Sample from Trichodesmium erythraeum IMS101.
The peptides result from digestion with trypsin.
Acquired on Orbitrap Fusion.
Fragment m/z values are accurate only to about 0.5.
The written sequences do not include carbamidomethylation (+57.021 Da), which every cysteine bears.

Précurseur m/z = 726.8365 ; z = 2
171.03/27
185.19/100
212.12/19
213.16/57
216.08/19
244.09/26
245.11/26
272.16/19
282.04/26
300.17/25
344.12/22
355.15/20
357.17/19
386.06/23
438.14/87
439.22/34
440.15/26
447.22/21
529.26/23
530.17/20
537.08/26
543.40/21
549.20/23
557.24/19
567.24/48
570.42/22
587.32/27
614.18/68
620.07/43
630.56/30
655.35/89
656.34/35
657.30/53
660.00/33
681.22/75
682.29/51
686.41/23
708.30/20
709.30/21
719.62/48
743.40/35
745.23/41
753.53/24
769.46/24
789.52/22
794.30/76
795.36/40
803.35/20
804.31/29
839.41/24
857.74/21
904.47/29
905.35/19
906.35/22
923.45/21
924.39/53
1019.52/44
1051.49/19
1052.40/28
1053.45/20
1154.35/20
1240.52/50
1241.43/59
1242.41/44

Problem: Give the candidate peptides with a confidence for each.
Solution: VLSTEEINECMK
Probability: 0.99

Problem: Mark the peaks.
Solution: {"a2": 185.19, "b2": 213.16, "a3": 272.16, "b3": 300.17, "y3": 438.14, "y3 13C": 439.22, "y4-H2O": 549.20, "y4": 567.24, "y5": 681.22, "y6": 794.30, "y6 13C": 795.36, "y7-NH3": 906.35, "y7": 923.45, "y8": 1052.40, "y8 13C": 1053.45, "y10": 1240.52}

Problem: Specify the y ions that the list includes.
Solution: y3, y4, y5, y6, y7, y8 and y10.

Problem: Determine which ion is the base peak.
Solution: At m/z 185.19: a2, corresponding to the first 2 residues (VL), charge 1+, minus CO.

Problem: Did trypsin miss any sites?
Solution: No missed sites.

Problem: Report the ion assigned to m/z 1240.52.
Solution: m/z 1240.52 is identified as y10, representing the last 10 residues (STEEINECMK), charge 1+.